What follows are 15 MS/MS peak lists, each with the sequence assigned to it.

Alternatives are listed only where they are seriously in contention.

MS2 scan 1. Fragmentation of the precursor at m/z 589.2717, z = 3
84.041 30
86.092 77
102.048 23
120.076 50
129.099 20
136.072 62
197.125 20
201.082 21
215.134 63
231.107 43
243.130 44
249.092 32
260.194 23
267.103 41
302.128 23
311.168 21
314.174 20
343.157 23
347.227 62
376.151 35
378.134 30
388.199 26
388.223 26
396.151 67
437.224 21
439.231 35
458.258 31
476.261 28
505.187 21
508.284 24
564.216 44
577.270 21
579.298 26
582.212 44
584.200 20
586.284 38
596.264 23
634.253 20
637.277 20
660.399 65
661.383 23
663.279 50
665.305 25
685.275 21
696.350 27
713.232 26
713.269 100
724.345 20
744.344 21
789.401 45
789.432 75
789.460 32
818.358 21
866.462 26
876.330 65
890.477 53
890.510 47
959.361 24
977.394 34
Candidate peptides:
1. EHEWMYTEALESLK | confident
Theoretical neutral mass: 1764.8029 Da | Residues the ladder does not order: E1-E3, W4-M5, E8-E11, L13-K14
Fragment matches:
260.19	y2
347.23	y3
789.43	y7
890.48	y8
396.15	b3
713.27	b5
876.33	b6
458.26	y4-H2O
564.22	b4-H2O
959.36	b7-H2O
685.28	a5

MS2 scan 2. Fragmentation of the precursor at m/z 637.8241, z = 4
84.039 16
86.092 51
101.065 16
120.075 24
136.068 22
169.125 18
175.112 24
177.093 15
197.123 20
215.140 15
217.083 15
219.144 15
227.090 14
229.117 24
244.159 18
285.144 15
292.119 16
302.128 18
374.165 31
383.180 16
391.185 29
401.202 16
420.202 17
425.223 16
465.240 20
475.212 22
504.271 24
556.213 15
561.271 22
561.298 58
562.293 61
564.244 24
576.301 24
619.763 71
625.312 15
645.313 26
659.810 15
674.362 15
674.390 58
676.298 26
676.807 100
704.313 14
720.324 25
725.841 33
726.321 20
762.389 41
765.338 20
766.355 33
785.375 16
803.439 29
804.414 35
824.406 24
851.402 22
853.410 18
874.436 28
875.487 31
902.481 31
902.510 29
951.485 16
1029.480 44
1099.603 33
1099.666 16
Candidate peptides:
1. KPEDNHTQC[+57.0215]QLVPVVEIGISER | fairly confident
Theoretical neutral mass: 2547.2751 Da | Residues the ladder does not order: K1-Q10, P13-V14, I19-R22
Fragment matches:
504.27	y4
561.30	y5
674.39	y6
803.44	y7
902.48	y8
619.76	b10 2+
676.30	b11 2+
725.84	b12 2+
374.17	y3-NH3
704.31	b6-NH3

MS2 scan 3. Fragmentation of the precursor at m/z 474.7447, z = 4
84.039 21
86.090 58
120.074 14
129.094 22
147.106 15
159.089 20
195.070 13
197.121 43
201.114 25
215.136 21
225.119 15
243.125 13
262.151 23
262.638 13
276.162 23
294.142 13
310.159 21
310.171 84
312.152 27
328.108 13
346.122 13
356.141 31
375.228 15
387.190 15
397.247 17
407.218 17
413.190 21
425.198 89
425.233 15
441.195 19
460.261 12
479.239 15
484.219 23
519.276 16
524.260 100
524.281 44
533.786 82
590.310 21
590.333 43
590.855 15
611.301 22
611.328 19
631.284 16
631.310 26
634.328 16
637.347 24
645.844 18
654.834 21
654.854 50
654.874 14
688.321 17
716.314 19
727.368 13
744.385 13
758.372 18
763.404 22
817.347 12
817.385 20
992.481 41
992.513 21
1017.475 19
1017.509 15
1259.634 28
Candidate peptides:
1. EISLWFKPEELVDYK | confident
Theoretical neutral mass: 1894.9717 Da | Residues the ladder does not order: E1-L4, F6-K7, P8-E10, Y14-K15
Fragment matches:
310.17	y2
425.20	y3
524.28	y4
262.64	y4 2+
637.35	y5
992.48	y8
634.33	y10 2+
727.37	y11 2+
1259.63	b10
225.12	b2-H2O
312.15	b3-H2O
425.23	b4-H2O
611.33	b5-H2O
758.37	b6-H2O
215.14	a2
356.14	internal-PEE
159.09	Imm-W

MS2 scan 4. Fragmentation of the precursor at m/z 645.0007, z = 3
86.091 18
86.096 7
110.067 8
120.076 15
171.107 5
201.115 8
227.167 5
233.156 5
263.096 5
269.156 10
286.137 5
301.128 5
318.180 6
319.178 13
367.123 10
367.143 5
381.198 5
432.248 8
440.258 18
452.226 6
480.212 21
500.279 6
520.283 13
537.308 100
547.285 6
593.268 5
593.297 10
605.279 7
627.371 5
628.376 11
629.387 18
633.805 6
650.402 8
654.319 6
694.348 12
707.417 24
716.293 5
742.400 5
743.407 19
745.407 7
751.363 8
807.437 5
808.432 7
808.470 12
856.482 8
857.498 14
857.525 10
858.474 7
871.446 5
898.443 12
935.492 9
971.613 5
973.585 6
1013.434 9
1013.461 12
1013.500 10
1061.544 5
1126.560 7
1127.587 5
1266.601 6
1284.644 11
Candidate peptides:
1. LLVAGSEDGGVQLFDISGR | fairly confident
Theoretical neutral mass: 1931.9953 Da | Residues the ladder does not order: L1-V11, S17-R19
Fragment matches:
319.18	y3
432.25	y4
547.29	y5
694.35	y6
807.44	y7
935.49	y8
1126.56	b12
86.10	Imm-L/I

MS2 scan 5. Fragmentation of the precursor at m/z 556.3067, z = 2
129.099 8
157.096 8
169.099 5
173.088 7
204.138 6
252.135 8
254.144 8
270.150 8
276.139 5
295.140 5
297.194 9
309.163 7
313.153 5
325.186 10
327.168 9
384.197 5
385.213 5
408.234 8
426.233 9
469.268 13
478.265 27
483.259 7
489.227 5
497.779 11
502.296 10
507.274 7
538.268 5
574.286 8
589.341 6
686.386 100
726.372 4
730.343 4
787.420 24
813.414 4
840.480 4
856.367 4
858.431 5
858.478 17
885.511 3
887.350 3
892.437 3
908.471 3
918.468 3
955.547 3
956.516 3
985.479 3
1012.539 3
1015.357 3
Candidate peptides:
1. VGPATPSAQVGK | confident
Theoretical neutral mass: 1110.6033 Da | Residues the ladder does not order: A8-V10, G11-K12
Fragment matches:
204.14	y2
502.30	y5
589.34	y6
686.39	y7
787.42	y8
858.48	y9
478.27	y10 2+
1012.54	y11
157.10	b2
325.19	b4
426.23	b5
908.47	b10
385.21	y8-H2O 2+
469.27	y10-H2O 2+
497.78	y11-H2O 2+
297.19	a4
327.17	internal-GPAT

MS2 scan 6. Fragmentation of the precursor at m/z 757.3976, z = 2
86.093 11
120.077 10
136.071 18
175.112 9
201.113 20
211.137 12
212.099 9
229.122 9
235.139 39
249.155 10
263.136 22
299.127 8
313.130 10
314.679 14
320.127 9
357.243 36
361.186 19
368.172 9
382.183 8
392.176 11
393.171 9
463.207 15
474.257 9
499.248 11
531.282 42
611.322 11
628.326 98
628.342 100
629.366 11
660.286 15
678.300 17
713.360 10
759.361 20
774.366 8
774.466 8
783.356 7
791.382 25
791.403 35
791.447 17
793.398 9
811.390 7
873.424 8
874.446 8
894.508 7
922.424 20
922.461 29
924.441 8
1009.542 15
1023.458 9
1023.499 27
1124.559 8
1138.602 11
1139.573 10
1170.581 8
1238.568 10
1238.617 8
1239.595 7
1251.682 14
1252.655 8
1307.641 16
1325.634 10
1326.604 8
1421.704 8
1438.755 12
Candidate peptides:
1. VYLEDGFAYVPLK | fairly confident
Theoretical neutral mass: 1512.7864 Da | Residues the ladder does not order: V1-Y2, L3-E4, G6-V10, P11-K13
Fragment matches:
357.24	y3
894.51	y8
1009.54	y9
1251.68	y11
263.14	b2

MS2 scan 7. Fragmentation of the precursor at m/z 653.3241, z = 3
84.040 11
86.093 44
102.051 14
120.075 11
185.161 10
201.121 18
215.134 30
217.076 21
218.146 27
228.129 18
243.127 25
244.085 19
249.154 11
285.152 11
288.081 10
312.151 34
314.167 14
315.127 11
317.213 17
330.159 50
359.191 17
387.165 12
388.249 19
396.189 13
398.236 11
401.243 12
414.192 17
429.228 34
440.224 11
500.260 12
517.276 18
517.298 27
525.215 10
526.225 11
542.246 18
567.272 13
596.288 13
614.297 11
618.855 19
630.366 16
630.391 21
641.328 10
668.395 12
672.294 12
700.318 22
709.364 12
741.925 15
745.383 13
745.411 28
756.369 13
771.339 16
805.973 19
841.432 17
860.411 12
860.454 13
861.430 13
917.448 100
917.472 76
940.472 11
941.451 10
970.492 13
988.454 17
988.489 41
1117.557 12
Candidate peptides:
1. DTLVQGLNEAGDDLEAVAK | confident
Theoretical neutral mass: 1956.9640 Da | Residues the ladder does not order: D1-T2, Q5-N8, G11-D12, A18-K19
Fragment matches:
218.15	y2
317.21	y3
388.25	y4
517.30	y5
630.39	y6
745.41	y7
917.45	y9
988.49	y10
1117.56	y11
217.08	b2
330.16	b3
429.23	b4
841.43	b8
970.49	b9
201.12	y2-NH3
500.26	y5-NH3
756.37	y15-H2O 2+
312.15	b3-H2O
596.29	b6-H2O
285.15	internal-VQG
288.08	internal-GDD
314.17	internal-LEA
315.13	internal-NEA
398.24	internal-LVQG
414.19	internal-GLNE
86.09	Imm-L/I

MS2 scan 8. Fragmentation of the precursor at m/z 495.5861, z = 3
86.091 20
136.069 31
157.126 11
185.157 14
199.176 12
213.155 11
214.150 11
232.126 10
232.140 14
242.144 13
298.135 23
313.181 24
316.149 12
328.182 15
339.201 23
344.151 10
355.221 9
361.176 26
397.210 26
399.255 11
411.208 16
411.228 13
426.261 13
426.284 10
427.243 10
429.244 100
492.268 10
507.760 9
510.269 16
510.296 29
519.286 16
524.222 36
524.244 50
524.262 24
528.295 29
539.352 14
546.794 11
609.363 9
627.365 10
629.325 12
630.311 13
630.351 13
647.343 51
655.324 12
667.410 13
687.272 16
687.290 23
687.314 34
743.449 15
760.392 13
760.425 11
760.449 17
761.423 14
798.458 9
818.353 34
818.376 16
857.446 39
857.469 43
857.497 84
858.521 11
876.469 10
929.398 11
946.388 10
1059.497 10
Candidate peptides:
1. ALQLLQMYYEGR | confident
Theoretical neutral mass: 1483.7493 Da | Residues the ladder does not order: A1-Q3, G11-R12
Fragment matches:
232.14	y2
361.18	y3
524.24	y4
687.31	y5
818.35	y6
1059.50	y8
313.18	b3
539.35	b5
667.41	b6
798.46	b7
344.15	y3-NH3
929.40	y7-NH3

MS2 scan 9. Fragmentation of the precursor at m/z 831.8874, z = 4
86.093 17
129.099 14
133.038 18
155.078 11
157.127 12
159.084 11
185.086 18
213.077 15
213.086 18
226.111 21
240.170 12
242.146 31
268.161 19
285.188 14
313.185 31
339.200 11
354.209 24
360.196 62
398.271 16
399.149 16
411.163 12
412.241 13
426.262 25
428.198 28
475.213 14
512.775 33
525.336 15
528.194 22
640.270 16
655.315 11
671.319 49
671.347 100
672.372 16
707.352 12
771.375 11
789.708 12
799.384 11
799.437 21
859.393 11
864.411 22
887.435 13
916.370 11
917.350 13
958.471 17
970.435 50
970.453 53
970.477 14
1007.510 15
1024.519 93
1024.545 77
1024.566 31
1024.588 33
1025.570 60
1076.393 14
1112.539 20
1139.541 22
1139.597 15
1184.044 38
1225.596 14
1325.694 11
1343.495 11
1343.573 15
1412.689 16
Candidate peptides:
1. ALGALVDSC[+57.0215]APGLC[+57.0215]PDWESWDPQKPVDNAR | confident
Theoretical neutral mass: 3323.5339 Da | Residues the ladder does not order: A1-G3, L5-V6, D7-C9, P11-G12, L13-C14, P15-D16, S19-W20, P22-Q23, P25-D27, N28-R30
Fragment matches:
360.20	y3
671.35	y6
799.44	y7
1024.55	y9
512.78	y9 2+
1139.60	y10
1412.69	y12
771.38	y13 2+
864.41	y14 2+
970.45	y16 2+
1184.04	y20 2+
789.71	y20 3+
242.15	b3
313.19	b4
525.34	b6
887.44	b9
958.47	b10
1112.54	b12
1007.51	y9-NH3
213.09	internal-PD
339.20	internal-APGL
428.20	internal-PGLC[+57.0215]

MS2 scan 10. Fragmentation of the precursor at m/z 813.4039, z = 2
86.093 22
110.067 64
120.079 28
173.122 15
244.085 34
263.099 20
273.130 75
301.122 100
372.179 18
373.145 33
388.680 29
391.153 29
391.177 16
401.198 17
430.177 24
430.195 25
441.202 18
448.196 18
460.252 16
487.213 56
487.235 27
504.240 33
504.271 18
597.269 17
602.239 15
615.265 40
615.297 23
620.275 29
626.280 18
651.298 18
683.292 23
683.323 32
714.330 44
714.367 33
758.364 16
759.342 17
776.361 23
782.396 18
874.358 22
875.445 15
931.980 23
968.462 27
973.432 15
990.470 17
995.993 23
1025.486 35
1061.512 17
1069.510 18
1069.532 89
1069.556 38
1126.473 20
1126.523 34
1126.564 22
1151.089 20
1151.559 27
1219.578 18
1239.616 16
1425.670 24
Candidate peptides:
1. TVDALTGWVGSSNYR | confident
Theoretical neutral mass: 1624.7845 Da | Residues the ladder does not order: T1-V2, D3-A4, W8-V9, S11-R15
Fragment matches:
626.28	y5
683.32	y6
968.46	y8
1025.49	y9
1126.52	y10
1239.62	y11
1425.67	y13
504.24	y9-H2O 2+
1069.53	b11-H2O

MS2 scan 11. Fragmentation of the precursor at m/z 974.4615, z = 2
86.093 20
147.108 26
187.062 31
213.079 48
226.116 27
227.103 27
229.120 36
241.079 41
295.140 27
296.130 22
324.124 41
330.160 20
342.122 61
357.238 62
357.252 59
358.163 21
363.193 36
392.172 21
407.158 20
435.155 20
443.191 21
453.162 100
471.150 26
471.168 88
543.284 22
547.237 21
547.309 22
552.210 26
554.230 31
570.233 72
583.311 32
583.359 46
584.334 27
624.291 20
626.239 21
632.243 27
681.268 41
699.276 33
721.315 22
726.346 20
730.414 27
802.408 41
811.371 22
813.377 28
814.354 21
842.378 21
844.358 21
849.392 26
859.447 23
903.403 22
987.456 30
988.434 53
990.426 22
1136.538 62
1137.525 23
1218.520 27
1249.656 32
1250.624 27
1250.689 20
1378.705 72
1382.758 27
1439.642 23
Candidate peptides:
1. [-17.0265]-QETEVELYNEFPEPIK | fairly confident
Theoretical neutral mass: 1946.9149 Da | Residues the ladder does not order: Q1-E2, T3-E4, L7-N9, F11-E13, P14-K16
Fragment matches:
357.25	y3
730.41	y6
859.45	y7
1249.66	y10
1378.71	y11
241.08	b2
471.17	b4
570.23	b5
699.28	b6
1218.52	b10
324.12	b3-H2O
453.16	b4-H2O
681.27	b6-H2O
407.16	internal-YNE

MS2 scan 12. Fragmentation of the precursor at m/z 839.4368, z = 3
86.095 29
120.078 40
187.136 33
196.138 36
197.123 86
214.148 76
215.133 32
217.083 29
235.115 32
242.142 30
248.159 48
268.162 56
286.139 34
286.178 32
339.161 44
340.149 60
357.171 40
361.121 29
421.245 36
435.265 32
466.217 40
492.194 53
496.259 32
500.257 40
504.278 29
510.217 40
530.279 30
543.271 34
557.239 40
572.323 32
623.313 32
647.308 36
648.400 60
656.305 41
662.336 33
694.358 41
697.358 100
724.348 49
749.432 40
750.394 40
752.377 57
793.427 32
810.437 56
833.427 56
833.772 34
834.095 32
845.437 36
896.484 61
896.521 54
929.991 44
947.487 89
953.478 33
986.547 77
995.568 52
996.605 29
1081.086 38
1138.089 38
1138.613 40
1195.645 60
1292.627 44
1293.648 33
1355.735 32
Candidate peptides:
1. QLDSTIGIHPVC[+57.0215]AEVFTTLSVTK | fairly confident
Theoretical neutral mass: 2515.2992 Da | Residues the ladder does not order: Q1-L2, S4-T5, G7-C12, A13-E14, T18-V21, T22-K23
Fragment matches:
248.16	y2
648.40	y6
749.43	y7
896.52	y8
995.57	y9
1195.65	y11
929.99	y17 2+
986.55	y18 2+
1138.09	y21 2+
357.17	b3
339.16	b3-H2O
340.15	b3-NH3
697.36	b7-H2O
810.44	b8-H2O
947.49	b9-H2O
752.38	b14-H2O 2+
833.43	precursor-H2O 3+
833.77	precursor-NH3 3+
557.24	internal-PVC[+57.0215]AE
656.31	internal-PVC[+57.0215]AEV
86.10	Imm-L/I
120.08	Imm-F

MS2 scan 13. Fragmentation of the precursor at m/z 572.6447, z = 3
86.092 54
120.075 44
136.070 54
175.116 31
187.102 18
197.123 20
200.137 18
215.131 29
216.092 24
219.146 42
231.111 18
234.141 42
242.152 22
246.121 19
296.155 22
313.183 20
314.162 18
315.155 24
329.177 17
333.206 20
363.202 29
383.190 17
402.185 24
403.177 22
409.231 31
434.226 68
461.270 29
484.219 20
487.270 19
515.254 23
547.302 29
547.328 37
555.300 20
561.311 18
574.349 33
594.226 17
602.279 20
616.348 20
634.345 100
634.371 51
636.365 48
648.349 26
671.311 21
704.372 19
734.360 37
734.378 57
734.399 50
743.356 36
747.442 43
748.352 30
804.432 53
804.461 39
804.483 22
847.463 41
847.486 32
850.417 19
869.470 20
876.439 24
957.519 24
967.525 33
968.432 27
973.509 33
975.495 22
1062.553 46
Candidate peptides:
1. ELALQVSQIC[+57.0215]IQVSK | fairly confident
Theoretical neutral mass: 1714.9288 Da | Residues the ladder does not order: E1-A3, L4-Q5, S7-Q8, S14-K15
Fragment matches:
234.14	y2
333.21	y3
461.27	y4
574.35	y5
734.38	y6
847.46	y7
1062.55	y9
314.16	b3
555.30	b5
869.47	b8
957.52	y8-H2O
296.16	b3-H2O
636.37	b6-H2O

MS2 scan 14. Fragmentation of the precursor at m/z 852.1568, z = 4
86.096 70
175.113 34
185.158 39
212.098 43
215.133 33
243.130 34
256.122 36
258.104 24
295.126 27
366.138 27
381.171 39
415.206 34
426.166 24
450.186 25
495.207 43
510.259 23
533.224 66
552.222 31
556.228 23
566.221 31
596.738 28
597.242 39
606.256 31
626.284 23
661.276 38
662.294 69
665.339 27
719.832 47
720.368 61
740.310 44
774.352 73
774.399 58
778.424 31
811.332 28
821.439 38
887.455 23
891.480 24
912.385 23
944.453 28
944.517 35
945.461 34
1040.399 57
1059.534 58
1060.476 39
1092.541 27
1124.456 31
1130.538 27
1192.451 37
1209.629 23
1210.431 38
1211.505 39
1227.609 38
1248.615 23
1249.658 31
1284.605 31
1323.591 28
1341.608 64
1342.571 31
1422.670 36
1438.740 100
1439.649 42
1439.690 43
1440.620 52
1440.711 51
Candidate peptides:
1. DNPHFENGETSIVISDVLPGGPADGLLQENDR | fairly confident
Theoretical neutral mass: 3404.6121 Da | Residues the ladder does not order: D1-N2, P3-E6, N7-E9, T10-V13, I14-L18, A23-G25, E29-R32
Fragment matches:
533.22	y4
661.28	y5
887.46	y7
1130.54	y10
1227.61	y11
1284.61	y12
1341.61	y13
719.83	y14 2+
1059.53	y30 3+
740.31	b6
1040.40	b9
1440.62	b13
662.29	b12-H2O 2+
86.10	Imm-L/I

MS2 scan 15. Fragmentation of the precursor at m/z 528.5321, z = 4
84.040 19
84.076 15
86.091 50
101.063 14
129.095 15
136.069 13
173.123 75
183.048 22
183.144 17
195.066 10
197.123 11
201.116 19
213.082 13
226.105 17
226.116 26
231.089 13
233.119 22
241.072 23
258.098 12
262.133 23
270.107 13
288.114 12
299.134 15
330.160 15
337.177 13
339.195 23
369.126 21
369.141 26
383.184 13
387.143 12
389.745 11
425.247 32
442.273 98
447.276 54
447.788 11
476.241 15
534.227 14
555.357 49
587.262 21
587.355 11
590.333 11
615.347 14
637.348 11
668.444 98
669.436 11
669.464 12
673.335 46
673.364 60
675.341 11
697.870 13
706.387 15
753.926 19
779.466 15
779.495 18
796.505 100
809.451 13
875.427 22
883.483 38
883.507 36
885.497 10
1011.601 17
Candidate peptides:
1. SIEEQLGTEIKPIPSNIDK | fairly confident
Theoretical neutral mass: 2110.1158 Da | Residues the ladder does not order: S1-E3, E4-Q5, G7-K11, P12-I13, P14-I17, D18-K19
Fragment matches:
262.13	y2
673.34	y6
337.18	y6 2+
883.48	y8
706.39	y13 2+
330.16	b3
587.26	b5
697.87	y13-NH3 2+
753.93	y14-H2O 2+

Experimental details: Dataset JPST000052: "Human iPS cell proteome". In terms of species, the sample is from Homo sapiens. The protease here was trypsin. Instrument | TripleTOF 5600.